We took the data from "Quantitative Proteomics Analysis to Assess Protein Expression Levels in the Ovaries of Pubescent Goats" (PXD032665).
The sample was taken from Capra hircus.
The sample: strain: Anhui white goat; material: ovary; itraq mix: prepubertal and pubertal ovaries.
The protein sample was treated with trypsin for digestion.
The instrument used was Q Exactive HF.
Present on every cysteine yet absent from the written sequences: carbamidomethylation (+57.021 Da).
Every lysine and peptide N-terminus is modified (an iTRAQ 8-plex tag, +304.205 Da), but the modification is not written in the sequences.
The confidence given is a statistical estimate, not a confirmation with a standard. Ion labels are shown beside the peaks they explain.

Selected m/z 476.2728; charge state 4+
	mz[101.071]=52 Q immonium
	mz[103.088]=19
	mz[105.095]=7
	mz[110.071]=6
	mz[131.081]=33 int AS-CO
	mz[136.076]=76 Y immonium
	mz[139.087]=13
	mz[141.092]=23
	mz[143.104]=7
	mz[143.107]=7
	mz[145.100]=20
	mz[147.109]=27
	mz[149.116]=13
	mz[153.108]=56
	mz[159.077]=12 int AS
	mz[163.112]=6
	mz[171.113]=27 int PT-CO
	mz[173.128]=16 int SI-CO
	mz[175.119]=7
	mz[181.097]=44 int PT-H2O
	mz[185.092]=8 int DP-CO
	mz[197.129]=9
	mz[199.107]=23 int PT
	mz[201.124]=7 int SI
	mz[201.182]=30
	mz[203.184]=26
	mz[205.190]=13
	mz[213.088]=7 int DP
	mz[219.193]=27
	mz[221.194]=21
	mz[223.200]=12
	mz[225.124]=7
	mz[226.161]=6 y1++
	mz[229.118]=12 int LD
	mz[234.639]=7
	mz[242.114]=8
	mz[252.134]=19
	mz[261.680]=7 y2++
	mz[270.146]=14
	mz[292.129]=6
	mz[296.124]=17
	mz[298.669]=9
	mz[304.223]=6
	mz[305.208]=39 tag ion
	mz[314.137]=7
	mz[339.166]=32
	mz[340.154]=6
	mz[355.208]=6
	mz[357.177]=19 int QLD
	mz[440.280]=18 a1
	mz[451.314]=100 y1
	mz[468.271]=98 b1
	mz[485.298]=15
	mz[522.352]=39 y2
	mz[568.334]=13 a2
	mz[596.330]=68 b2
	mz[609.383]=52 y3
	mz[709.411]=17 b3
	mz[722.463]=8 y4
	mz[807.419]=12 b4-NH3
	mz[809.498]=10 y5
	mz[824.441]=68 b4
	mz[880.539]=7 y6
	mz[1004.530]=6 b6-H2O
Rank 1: YQLDPTASISAK
Confidence: 0.99
Chemical formula: C71[13C]14H140N20[15N]2O26 | Explained intensity: 64% | Backbone bonds with an ion: 10 of 11 | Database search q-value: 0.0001 | Neutral mass: 1901.062 Da